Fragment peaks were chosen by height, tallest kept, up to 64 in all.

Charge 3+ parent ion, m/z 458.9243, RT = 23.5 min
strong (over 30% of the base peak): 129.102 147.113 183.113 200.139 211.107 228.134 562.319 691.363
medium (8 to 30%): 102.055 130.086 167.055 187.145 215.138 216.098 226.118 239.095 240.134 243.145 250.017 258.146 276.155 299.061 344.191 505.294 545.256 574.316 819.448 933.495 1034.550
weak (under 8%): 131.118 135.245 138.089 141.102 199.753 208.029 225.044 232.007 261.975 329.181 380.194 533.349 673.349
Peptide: LNLTNKEGTKEK [0.99]
Mods: none; Calculated monoisotopic mass: 1373.7514 Da; Precursor error: -0.3 ppm; Protein match: 30s ribosomal protein S17-like protein (LtaPh_3538600, A0A640KTH7); Location: 198-209; Species: Leishmania tarentolae; Neutral mass: 1373.751 Da; Order taken from the database: L1-N2, T9-K10
Explained peaks:
| m/z | ion |
|---|---|
| 102.055 | imm(E) |
| 129.102 | y(1)-H2O |
| 130.086 | y(1)-NH3 |
| 147.113 | y(1) |
| 187.145 | int LT-CO |
| 200.139 | a(2) |
| 211.107 | b(2)-NH3 |
| 215.138 | int LT |
| 216.098 | int TN |
| 228.134 | b(2) |
| 243.145 | int NK |
| 258.146 | y(2)-H2O |
| 276.155 | y(2) |
| 329.181 | int NLT |
| 344.191 | int TNK |
| 505.294 | y(4) |
| 562.319 | y(5) |
| 574.316 | y(10)++ |
| 673.349 | y(6)-H2O |
| 691.363 | y(6) |
| 819.448 | y(7) |
| 933.495 | y(8) |
| 1034.550 | y(9) |

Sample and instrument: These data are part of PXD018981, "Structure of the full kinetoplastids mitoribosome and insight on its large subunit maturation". The study covers Leishmania tarentolae and Trypanosoma cruzi cruzi. Digest: trypsin. MS used: Q Exactive.